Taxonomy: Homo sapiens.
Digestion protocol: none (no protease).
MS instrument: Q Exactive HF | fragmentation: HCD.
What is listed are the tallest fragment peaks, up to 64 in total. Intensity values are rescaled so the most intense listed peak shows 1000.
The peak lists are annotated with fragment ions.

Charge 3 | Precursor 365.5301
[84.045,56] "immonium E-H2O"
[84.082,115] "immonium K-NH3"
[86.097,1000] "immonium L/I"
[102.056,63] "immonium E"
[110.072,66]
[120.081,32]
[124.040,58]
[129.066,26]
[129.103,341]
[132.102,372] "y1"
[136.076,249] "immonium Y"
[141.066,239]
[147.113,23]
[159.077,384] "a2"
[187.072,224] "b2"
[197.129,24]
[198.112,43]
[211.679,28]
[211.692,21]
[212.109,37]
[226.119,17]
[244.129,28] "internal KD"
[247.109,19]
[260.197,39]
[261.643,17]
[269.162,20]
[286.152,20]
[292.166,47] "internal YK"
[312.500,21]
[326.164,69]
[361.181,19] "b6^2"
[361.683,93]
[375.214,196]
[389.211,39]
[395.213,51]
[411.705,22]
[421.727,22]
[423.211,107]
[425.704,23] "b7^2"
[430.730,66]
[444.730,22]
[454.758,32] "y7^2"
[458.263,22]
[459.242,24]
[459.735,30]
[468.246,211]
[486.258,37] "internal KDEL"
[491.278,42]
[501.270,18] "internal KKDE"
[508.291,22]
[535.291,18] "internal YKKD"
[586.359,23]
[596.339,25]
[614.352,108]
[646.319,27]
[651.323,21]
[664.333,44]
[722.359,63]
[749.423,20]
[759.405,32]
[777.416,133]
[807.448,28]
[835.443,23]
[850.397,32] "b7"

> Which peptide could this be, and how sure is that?
GEYKKDELL, probability 90%
Another precursor seems to contribute: REHVEAIKI (3+), giving y2 260.197, b2 286.152, b3 423.211, b5 651.323, b6 722.359, b7 835.443